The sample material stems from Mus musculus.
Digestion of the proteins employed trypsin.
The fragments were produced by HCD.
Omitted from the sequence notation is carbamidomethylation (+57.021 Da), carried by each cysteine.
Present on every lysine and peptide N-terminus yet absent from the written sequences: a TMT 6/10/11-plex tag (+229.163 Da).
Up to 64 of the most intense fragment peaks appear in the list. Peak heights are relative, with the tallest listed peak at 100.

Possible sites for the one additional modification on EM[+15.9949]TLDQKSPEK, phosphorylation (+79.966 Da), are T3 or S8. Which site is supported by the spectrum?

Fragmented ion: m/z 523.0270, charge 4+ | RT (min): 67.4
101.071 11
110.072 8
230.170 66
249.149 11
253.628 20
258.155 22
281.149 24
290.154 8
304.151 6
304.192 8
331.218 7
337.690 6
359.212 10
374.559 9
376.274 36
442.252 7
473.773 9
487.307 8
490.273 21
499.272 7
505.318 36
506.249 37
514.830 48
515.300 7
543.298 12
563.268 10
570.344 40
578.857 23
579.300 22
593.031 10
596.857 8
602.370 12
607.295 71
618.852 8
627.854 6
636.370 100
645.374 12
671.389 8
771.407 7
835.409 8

The modification is located at S8, i.e. EM[+15.9949]TLDQKS[+79.9663]PEK. The signal assigned to b3+ at 607.295, y6++ at 627.854 and b5+ at 835.409 is compatible with S8 and not with T3.

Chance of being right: 0.99
Fragment matches: y1+ (376.274), y2+ (505.318), y3+ (602.370), y6++ (627.854), b1+ (359.212), b2+ (506.249), b3+ (607.295), b5+ (835.409), y2-H2O+ (487.307), y4-H3PO4+ (671.389), y5-H3PO4++ (514.830), y6-H3PO4++ (578.857), y7-H3PO4++ (636.370), b2-CH4SO+ (442.252), b3-CH4SO+ (543.298), b5-CH4SO+ (771.407), a1+ (331.218), a3+ (579.300), Imm-Q (101.071), intact tag (230.170)